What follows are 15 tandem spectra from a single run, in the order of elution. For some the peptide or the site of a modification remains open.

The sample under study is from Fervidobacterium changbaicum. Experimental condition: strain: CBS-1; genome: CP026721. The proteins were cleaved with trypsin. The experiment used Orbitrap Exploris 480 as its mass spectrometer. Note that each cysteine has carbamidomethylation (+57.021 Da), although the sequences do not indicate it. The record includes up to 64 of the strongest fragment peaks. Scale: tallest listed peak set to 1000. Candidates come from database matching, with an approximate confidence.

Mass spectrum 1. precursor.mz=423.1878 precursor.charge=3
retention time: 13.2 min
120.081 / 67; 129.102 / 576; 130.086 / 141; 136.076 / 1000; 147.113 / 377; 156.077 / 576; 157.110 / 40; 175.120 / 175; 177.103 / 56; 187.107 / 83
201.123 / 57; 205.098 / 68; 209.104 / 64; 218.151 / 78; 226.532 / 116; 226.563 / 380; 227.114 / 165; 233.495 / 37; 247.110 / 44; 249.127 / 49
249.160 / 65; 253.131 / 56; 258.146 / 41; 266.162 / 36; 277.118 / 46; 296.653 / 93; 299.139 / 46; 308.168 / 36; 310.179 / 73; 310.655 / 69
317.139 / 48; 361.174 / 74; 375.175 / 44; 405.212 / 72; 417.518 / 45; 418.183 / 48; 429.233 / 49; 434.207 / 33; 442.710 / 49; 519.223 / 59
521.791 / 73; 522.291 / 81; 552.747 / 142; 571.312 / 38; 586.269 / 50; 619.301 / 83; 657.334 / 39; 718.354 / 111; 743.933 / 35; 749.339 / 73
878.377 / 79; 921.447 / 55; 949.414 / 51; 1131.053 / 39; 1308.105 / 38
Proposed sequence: YYRHEYEAH, probability 99%
Chemical formula: C58H74N16O17; Calculated mass: 1266.5418 Da; Error: -0.2 ppm; Intensity explained: 37%; Source protein: NADH-quinone oxidoreductase subunit NuoF (CBS1_03035, A0ABX5QRD5); Location: 519-527
Labelled peaks:
mz,ion
136.076,Y immonium
156.077,y1
209.104,y2-H2O
227.114,y2
299.139,a2
310.655,b4++
375.175,b5++
417.518,precursor-NH3+++
519.223,y4
552.747,y8++
749.339,b5

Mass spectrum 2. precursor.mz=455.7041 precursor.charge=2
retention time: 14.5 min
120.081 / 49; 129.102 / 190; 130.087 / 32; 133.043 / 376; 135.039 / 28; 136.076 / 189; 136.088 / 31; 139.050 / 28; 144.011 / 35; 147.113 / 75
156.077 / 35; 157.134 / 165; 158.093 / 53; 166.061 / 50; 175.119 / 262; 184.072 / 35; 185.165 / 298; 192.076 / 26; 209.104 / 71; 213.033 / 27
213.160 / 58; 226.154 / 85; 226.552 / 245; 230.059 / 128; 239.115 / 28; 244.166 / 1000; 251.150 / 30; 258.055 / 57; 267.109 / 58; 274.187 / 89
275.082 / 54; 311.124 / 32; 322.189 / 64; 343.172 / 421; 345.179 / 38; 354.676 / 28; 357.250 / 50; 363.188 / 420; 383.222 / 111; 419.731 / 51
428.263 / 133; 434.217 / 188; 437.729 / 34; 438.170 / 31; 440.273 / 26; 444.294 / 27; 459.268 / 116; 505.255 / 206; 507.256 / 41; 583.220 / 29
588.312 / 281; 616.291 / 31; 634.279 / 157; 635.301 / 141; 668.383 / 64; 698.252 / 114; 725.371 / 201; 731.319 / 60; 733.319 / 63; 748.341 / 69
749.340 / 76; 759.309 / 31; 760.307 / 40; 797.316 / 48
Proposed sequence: LVDECM[+15.9949]K, probability 70%; or other, probability 30%
Labelled peaks:
mz,ion
129.102,y1-H2O
130.087,y1-NH3
133.043,C(cam) immonium
147.113,y1
185.165,a2
213.160,b2
583.220,y4
698.252,y5
733.319,y6-CH4SO
797.316,y6

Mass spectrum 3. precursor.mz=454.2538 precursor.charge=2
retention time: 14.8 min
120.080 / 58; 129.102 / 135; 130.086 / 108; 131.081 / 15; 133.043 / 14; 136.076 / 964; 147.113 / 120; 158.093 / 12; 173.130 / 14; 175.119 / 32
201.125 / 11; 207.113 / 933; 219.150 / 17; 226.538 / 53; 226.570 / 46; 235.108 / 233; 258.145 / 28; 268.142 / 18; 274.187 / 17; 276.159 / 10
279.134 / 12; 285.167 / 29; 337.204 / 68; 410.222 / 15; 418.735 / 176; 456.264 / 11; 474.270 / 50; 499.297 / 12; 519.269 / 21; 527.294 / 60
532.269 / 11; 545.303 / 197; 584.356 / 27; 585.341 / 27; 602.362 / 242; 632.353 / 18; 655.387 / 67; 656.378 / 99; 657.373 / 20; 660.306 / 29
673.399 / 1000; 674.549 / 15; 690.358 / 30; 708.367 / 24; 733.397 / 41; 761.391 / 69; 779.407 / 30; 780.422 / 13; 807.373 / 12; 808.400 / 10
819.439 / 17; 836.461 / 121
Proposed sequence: AYAGRLEK, probability 99%
Chemical formula: C40H66N12O12; Calculated mass: 906.4923 Da; Error: +0.8 ppm; Intensity explained: 84%; Source protein: Probable 2,3-bisphosphoglycerate-independent phosphoglycerate mutase (apgM, A0ABX5QQ66); Location: 393-400
Labelled peaks:
mz,ion
129.102,y1-H2O
130.086,y1-NH3
136.076,Y immonium
147.113,y1
207.113,a2
235.108,b2
258.145,y2-H2O
276.159,y2
285.167,AGR internal
337.204,y6++
410.222,y7-NH3++
418.735,y7++
519.269,b5
584.356,y5-H2O
585.341,y5-NH3
602.362,y5
632.353,b6
655.387,y6-H2O
656.378,y6-NH3
673.399,y6
733.397,a7
761.391,b7
819.439,y7-NH3
836.461,y7

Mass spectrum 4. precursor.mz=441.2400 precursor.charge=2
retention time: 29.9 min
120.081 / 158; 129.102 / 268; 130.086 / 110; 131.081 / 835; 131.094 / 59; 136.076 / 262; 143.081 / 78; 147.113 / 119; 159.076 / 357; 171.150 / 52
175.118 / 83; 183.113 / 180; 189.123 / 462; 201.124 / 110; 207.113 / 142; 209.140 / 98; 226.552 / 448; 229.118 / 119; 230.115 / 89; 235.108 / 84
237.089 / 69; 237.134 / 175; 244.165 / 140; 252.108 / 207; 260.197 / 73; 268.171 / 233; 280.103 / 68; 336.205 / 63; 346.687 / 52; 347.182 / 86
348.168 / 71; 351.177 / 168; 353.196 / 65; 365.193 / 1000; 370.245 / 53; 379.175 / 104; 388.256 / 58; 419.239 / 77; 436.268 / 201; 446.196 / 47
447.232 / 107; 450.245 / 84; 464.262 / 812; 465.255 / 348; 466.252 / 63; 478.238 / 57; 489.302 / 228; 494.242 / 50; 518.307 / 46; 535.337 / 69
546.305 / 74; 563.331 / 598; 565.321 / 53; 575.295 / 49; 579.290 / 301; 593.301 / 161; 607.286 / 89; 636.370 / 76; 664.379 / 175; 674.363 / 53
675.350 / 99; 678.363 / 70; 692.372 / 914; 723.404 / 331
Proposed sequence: SASFTQIK, probability 90%
Chemical formula: C39H64N10O13; Calculated mass: 880.4654 Da; Error: +0.0 ppm; Intensity explained: 23%; Source protein: L-erythro-3,5-diaminohexanoate dehydrogenase (CBS1_00035, A0ABX5QPB2); Location: 50-57
Labelled peaks:
mz,ion
120.081,F immonium
129.102,y1-H2O
130.086,y1-NH3
131.081,a2
147.113,y1
159.076,b2
260.197,y2
353.196,y6-H2O++
370.245,y3-H2O
388.256,y3
489.302,y4
636.370,y5
723.404,y6

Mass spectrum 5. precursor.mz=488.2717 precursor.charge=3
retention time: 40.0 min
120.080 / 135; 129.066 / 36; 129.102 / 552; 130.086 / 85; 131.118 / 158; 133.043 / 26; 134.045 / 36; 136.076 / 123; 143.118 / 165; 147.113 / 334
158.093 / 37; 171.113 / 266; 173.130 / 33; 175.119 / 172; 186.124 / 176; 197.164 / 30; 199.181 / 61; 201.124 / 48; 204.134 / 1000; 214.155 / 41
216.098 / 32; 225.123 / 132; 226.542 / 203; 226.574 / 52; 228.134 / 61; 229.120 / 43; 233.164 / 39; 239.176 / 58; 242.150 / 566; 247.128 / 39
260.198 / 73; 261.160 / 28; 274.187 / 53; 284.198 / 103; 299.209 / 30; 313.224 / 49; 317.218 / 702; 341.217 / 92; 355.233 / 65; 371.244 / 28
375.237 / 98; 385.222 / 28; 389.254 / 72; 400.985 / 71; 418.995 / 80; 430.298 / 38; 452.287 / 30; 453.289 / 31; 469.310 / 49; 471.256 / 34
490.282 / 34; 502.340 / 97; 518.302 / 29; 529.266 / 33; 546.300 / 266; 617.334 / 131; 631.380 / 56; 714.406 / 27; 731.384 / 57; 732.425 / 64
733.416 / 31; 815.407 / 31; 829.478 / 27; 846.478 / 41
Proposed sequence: KFIIETNAGNTVR, probability 99%
Chemical formula: C64H107N19O20; Calculated mass: 1461.7940 Da; Error: -0.5 ppm; Intensity explained: 21%; Source protein: Peptide ABC transporter substrate-binding protein (CBS1_06675, A0ABX5QSF3); Location: 408-420
Labelled peaks:
mz,ion
120.080,F immonium
158.093,y1-NH3
175.119,y1
186.124,b3-H2O++
274.187,y2
371.244,b3-H2O
375.237,y3
389.254,b3
502.340,b4
529.266,y5-NH3
546.300,y5
617.334,y6
631.380,b5
731.384,y7
732.425,b6
815.407,y8-NH3
846.478,b7

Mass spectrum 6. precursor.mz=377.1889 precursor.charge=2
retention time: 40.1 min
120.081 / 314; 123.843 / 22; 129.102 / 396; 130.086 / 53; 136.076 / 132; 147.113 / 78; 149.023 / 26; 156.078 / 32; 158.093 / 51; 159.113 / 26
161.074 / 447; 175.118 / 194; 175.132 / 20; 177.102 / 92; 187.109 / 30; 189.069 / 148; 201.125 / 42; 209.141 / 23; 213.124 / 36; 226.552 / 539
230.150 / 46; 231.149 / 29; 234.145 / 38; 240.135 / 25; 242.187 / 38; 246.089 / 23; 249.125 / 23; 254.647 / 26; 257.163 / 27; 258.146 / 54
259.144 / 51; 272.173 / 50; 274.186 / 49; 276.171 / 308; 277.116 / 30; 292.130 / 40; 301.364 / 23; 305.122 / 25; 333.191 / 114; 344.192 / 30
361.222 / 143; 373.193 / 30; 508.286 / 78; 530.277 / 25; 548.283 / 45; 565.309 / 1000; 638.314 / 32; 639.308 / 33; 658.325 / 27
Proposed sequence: GMGFSVR, probability 98%
Chemical formula: C32H52N10O9S; Calculated mass: 752.3639 Da; Error: -0.9 ppm; Intensity explained: 52%; Source protein: FecR protein domain-containing protein (CBS1_08045, A0ABX5QU60); Location: 439-445
Labelled peaks:
mz,ion
120.081,F immonium
158.093,y1-NH3
159.113,SV-CO internal
161.074,a2
175.118,y1
187.109,SV internal
189.069,b2
246.089,b3
254.647,y4++
257.163,y2-NH3
274.186,y2
292.130,GFS internal
344.192,y3-NH3
361.222,y3
508.286,y4
548.283,y5-NH3
565.309,y5

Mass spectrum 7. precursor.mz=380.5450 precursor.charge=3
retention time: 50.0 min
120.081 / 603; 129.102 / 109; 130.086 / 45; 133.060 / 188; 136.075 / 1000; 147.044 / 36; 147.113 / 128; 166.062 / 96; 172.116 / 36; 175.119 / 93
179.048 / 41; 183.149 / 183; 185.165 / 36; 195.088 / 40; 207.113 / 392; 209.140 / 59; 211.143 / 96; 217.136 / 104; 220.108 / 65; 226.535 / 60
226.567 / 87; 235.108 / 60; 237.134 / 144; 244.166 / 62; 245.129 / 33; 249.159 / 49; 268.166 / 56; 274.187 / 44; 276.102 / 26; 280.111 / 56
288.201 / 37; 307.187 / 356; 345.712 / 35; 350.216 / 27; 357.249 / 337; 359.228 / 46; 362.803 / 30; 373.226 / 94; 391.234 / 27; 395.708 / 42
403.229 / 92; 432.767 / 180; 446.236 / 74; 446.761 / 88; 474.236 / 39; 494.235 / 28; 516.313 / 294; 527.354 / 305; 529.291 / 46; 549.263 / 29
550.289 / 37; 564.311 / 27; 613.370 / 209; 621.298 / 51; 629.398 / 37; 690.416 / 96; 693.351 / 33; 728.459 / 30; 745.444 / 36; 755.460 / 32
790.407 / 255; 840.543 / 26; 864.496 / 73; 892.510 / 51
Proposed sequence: IVHPEEFLR, probability 60%; or other, probability 40%
Labelled peaks:
mz,ion
120.081,F immonium
175.119,y1
185.165,a2
288.201,y2
350.216,b3
395.708,y6++
564.311,y4
693.351,y5
790.407,y6

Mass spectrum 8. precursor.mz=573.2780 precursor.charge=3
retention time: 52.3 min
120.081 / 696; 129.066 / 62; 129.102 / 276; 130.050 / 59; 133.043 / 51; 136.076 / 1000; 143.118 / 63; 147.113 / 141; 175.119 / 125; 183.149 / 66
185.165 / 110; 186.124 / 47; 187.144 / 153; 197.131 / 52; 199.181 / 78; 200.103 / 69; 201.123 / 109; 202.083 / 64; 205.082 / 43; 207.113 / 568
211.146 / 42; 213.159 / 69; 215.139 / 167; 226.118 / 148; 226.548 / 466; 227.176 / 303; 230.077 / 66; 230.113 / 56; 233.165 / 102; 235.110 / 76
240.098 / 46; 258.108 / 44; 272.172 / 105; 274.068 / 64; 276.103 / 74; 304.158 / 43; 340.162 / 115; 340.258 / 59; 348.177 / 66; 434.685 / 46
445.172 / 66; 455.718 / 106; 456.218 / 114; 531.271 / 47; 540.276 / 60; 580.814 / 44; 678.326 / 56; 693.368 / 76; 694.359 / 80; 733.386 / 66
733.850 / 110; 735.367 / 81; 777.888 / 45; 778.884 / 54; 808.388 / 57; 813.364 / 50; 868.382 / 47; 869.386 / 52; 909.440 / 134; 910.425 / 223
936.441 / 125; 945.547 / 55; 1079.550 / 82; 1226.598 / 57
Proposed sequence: YAQEFGLTN[+0.9840]NRFEK, probability 65%; or YAQEFGLTNN[+0.9840]RFEK, probability 30%
These differ only in where the modification sits.
Source protein: 4Fe-4S dicluster domain-containing protein (CBS1_01710, A0ABX5QQC3); Location: 111-124
Labelled peaks (top candidate):
mz,ion
120.081,F immonium
129.102,y1-H2O
136.076,Y immonium
147.113,y1
187.144,LT-CO internal
200.103,AQ internal
202.083,N[+0.9840]N-CO internal
207.113,a2
215.139,LT internal
230.077,N[+0.9840]N internal
230.113,QE-CO internal
235.110,b2
240.098,QE-H2O internal
258.108,QE internal
531.271,y9-H2O++
540.276,y9++
678.326,y11++
693.368,y5
733.850,y12-NH3++
777.888,y13++
808.388,y6
909.440,y7
910.425,b8
1079.550,y9
1226.598,y10

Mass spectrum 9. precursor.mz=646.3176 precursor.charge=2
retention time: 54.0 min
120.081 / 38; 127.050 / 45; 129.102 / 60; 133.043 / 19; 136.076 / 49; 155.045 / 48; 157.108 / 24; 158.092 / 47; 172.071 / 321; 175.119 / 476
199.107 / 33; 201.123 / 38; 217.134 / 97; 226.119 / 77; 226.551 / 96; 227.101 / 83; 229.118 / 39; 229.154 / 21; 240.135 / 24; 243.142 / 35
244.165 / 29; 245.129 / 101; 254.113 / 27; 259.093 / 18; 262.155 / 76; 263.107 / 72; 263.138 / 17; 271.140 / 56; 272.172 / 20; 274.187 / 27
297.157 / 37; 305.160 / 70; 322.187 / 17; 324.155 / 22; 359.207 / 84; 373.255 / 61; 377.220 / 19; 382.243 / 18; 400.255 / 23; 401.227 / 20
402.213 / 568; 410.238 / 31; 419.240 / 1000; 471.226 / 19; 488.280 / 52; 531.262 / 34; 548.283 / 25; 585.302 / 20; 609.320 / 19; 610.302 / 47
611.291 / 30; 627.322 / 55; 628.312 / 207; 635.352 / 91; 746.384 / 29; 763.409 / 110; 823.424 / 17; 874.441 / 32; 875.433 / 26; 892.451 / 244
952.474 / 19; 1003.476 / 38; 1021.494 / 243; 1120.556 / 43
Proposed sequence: GNVEEQFDVVR, probability 99%
Chemical formula: C55H86N16O20; Calculated mass: 1290.6204 Da; Error: +0.2 ppm; Intensity explained: 37%; Source protein: 2-oxoacid:ferredoxin oxidoreductase subunit beta (CBS1_03135, A0ABX5QQT6); Location: 150-160
Labelled peaks:
mz,ion
120.081,F immonium
155.045,b2-NH3
157.108,y1-H2O
158.092,y1-NH3
172.071,b2
175.119,y1
243.142,a3
254.113,b3-NH3
271.140,b3
274.187,y2
373.255,y3
488.280,y4
635.352,y5
746.384,y6-NH3
763.409,y6
874.441,y7-H2O
892.451,y7
1003.476,y8-H2O
1021.494,y8
1120.556,y9

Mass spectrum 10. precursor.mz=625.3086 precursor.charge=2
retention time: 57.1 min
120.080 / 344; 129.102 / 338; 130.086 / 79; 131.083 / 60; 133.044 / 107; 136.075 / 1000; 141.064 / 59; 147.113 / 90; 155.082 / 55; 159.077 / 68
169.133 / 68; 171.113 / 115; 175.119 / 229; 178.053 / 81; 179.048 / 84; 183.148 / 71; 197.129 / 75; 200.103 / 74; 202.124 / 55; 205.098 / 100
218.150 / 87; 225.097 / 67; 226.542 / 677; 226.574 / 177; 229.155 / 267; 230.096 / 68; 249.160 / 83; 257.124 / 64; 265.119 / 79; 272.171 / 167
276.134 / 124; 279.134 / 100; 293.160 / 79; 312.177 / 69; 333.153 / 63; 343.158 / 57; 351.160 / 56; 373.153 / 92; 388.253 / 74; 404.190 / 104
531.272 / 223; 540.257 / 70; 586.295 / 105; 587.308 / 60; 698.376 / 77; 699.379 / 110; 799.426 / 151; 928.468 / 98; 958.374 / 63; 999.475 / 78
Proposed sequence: GTYETFYAVAK, probability 95%
Chemical formula: C59H84N12O18; Calculated mass: 1248.6027 Da; Error: -0.0 ppm; Intensity explained: 37%; Source protein: Urocanate hydratase (hutU, A0ABX5QSJ1); Location: 141-151
Labelled peaks:
mz,ion
120.080,F immonium
129.102,y1-H2O
130.086,y1-NH3
131.083,a2
136.075,Y immonium
141.064,b2-H2O
147.113,y1
159.077,b2
218.150,y2
388.253,y4
698.376,y6
799.426,y7
928.468,y8

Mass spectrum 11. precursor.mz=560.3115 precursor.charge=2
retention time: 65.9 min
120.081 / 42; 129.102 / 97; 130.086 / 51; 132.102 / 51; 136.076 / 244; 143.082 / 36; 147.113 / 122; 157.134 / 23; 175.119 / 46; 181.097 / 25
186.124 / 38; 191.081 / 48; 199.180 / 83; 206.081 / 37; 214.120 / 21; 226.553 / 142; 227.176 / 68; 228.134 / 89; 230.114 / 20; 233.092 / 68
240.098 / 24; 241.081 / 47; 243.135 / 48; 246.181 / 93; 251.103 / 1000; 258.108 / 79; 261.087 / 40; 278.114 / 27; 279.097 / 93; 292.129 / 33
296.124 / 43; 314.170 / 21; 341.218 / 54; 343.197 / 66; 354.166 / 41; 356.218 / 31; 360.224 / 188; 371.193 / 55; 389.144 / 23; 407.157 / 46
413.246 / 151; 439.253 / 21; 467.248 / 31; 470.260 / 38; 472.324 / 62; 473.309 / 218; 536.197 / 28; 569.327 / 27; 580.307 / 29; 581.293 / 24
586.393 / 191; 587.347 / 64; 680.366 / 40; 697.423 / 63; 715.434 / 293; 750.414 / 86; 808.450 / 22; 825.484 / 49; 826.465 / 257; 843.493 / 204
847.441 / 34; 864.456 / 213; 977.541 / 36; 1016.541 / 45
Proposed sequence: AAINYDALIR, probability 90%
Chemical formula: C50H82N14O15; Calculated mass: 1118.6084 Da; Error: +0.0 ppm; Intensity explained: 14%; Source protein: ABC transporter substrate-binding protein (CBS1_09695, A0ABX5QTY2); Location: 380-389
Labelled peaks:
mz,ion
136.076,Y immonium
143.082,b2
175.119,y1
472.324,y4
587.347,y5
750.414,y6
864.456,y7
977.541,y8

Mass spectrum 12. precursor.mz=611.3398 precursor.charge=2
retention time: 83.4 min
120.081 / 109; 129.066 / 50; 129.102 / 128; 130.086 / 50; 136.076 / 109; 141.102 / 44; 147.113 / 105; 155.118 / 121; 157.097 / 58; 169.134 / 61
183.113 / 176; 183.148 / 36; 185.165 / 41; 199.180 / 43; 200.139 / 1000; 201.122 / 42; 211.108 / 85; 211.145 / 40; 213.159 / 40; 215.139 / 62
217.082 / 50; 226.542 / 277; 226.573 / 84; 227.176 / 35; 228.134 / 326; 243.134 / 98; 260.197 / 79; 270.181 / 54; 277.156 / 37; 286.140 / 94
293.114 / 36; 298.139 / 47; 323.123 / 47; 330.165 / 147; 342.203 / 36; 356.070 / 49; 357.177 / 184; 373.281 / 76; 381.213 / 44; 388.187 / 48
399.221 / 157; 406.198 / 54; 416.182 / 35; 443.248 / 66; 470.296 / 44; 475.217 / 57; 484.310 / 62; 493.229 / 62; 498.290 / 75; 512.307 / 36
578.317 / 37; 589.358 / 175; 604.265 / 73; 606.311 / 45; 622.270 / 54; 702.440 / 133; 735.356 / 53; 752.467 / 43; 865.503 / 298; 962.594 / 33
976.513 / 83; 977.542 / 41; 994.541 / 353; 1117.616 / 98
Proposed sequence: NLEYLSEIIK, probability 99%
Chemical formula: C56H92N12O18; Calculated mass: 1220.6653 Da; Error: -0.2 ppm; Intensity explained: 64%; Source protein: 4Fe-4S dicluster domain-containing protein (CBS1_01715, A0ABX5QUE9); Location: 514-523
Labelled peaks:
mz,ion
129.102,y1-H2O
130.086,y1-NH3
136.076,Y immonium
147.113,y1
183.113,LS-H2O internal
199.180,II-CO internal
200.139,a2
201.122,LS internal
211.108,b2-NH3
215.139,LE-CO internal
217.082,SE internal
227.176,II internal
228.134,b2
243.134,LE internal
260.197,y2
277.156,YL internal
293.114,EY internal
330.165,LSE internal
357.177,b3
373.281,y3
388.187,LEY-H2O internal
406.198,LEY internal
443.248,LSEI internal
484.310,y4-H2O
493.229,EYLS internal
589.358,y5
702.440,y6
865.503,y7
994.541,y8

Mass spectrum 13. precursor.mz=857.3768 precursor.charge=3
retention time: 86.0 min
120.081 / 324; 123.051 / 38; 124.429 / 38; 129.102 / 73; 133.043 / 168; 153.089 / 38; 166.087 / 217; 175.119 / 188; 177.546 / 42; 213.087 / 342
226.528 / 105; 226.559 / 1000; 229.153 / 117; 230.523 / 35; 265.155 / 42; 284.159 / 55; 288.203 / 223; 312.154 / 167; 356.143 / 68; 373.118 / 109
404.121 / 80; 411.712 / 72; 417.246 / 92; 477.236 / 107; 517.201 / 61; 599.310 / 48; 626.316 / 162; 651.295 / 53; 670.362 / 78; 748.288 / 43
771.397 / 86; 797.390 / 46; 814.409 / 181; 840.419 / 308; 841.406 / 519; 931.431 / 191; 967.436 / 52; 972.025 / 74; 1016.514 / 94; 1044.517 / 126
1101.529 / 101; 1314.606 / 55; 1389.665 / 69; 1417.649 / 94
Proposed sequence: VRVDEATCIGCGVCENLCPDVF, probability 99%
Chemical formula: C105H168N30O37S4; Calculated mass: 2569.1070 Da; Error: +0.6 ppm; Intensity explained: 33%; Source protein: Ferredoxin (CBS1_07995, A0ABX5QT23); Location: 3-24
Labelled peaks:
mz,ion
120.081,b2-NH3++
133.043,C(cam) immonium
166.087,y1
265.155,y2
312.154,PDV internal
373.118,CPD internal
477.236,y4
599.310,b5
651.295,b12-NH3++
670.362,b6
771.397,b7
931.431,b8
967.436,b17++
1044.517,b9
1101.529,b10
1389.665,a13
1417.649,b13

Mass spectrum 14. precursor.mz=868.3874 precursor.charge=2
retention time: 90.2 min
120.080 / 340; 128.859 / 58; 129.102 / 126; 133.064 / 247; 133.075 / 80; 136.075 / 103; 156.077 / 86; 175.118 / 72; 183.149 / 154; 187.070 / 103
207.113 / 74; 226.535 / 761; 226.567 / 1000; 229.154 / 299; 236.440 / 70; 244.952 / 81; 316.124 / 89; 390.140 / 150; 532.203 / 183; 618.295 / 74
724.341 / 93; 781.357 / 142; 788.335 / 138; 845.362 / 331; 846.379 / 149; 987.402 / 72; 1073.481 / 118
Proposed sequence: EGFDTIDIGPGLMSM[+15.9949]H, probability 80%; or EGFDTIDIGPGLM[+15.9949]SMH, probability 10%
These differ only in where the modification sits.
Source protein: M18 family aminopeptidase (CBS1_02125, A0ABX5QQN0); Location: 407-422
Labelled peaks (top candidate):
mz,ion
120.080,F immonium
156.077,y1
187.070,b2
316.124,b3-H2O
390.140,y3
532.203,b5-H2O
724.341,y7-CH4SO
788.335,y7
845.362,y8
1073.481,y10

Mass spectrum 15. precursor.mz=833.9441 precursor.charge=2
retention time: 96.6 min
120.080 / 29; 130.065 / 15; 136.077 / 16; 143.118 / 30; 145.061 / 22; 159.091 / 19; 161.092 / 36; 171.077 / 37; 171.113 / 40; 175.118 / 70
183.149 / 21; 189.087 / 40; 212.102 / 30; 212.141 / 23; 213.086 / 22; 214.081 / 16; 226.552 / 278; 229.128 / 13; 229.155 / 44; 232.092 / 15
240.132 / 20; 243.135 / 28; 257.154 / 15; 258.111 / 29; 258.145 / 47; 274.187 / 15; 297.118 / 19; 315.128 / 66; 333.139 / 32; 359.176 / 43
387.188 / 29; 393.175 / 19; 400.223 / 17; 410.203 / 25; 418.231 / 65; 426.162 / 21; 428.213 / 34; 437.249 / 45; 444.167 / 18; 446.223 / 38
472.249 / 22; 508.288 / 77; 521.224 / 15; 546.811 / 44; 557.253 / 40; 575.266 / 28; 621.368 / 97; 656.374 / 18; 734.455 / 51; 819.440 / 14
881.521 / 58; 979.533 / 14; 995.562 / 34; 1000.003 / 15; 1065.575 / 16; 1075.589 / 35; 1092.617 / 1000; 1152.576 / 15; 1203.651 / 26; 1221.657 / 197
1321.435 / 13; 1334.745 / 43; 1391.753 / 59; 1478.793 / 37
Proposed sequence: TSSGLEPNFLLAYVR, probability 99%
Chemical formula: C76H119N19O23; Calculated mass: 1665.8726 Da; Error: +0.6 ppm; Intensity explained: 78%; Source protein: Vitamin B12-dependent ribonucleotide reductase (CBS1_01785, A0ABX5QQ49); Location: 509-523
Labelled peaks:
mz,ion
120.080,F immonium
136.077,Y immonium
143.118,GL-CO internal
145.061,SG internal
161.092,a2
171.077,b2-H2O
171.113,GL internal
175.118,y1
189.087,b2
212.102,PN internal
214.081,SSG-H2O internal
232.092,SSG internal
240.132,SGL-H2O internal
243.135,LE internal
258.111,b3-H2O
258.145,SGL internal
274.187,y2
315.128,b4-H2O
333.139,b4
387.188,SGLE internal
418.231,a5
428.213,b5-H2O
437.249,y3
446.223,b5
508.288,y4
546.811,y9++
557.253,b6-H2O
575.266,b6
621.368,y5
656.374,PNFLLA internal
734.455,y6
881.521,y7
995.562,y8
1075.589,y9-NH3
1092.617,y9
1203.651,y10-H2O
1221.657,y10
1334.745,y11
1391.753,y12
1478.793,y13